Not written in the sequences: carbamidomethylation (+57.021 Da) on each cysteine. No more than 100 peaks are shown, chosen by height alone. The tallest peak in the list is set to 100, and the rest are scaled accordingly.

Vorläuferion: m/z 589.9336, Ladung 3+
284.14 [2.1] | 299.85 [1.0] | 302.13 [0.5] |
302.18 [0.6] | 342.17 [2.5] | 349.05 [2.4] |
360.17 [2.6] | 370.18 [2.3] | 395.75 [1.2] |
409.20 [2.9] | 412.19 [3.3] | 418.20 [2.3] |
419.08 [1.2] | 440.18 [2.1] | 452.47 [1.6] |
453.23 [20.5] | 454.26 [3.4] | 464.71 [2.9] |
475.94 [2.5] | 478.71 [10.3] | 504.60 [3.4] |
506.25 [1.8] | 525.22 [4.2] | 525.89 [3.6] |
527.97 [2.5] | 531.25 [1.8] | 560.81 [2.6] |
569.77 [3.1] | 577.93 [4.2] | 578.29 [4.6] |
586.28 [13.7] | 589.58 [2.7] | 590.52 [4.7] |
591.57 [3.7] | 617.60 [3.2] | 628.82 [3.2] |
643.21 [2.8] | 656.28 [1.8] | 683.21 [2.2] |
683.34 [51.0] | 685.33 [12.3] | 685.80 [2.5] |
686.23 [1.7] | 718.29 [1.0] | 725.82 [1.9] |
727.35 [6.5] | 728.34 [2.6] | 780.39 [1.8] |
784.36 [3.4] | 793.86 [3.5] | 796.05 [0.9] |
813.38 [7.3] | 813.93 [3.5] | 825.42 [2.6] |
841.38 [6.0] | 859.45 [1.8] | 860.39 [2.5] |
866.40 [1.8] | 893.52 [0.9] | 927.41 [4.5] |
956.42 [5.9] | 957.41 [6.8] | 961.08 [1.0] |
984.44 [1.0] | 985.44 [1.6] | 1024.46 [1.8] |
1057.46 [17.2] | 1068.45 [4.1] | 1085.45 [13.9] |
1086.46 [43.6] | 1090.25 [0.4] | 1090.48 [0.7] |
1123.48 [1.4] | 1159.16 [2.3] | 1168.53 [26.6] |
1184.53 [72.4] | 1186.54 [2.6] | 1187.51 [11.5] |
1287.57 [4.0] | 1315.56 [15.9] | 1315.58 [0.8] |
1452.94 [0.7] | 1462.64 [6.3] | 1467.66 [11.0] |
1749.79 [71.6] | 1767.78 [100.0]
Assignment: YHPDK(hib)GGDEVMFMR - probable
PTMs: hydroxyisobutyrylation on K5; Chemical formula: C77H114N20O24S2; Bonds covered: 10 of 13; Protein's organism: Mus musculus; Observed mass: 1766.779 Da
Ions assigned:
y5²⁺: 342.17
a3: 370.18
b7-H2O²⁺: 412.19
y3: 453.23
b8²⁺: 478.71
y5: 683.34
y11²⁺: 685.80
y12-NH3²⁺: 725.82
b5: 727.35
b6: 784.36
y13-H2O²⁺: 793.86
b7: 841.38
y7: 927.41
b8: 956.42
y8: 984.44
a9: 1057.46
b9-NH3: 1068.45
b9: 1085.45
b10: 1184.53
a11: 1287.57
b11: 1315.56
b12: 1462.64
y12: 1467.66
prec: 1767.78

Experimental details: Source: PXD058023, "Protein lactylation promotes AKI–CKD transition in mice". The sample was taken from Mus musculus. Sample details: material: kidney. Protease: trypsin. Instrument for these spectra: timsTOF Pro. Multiply charged fragments may be listed at their singly charged m/z, since the data were charge-deconvoluted.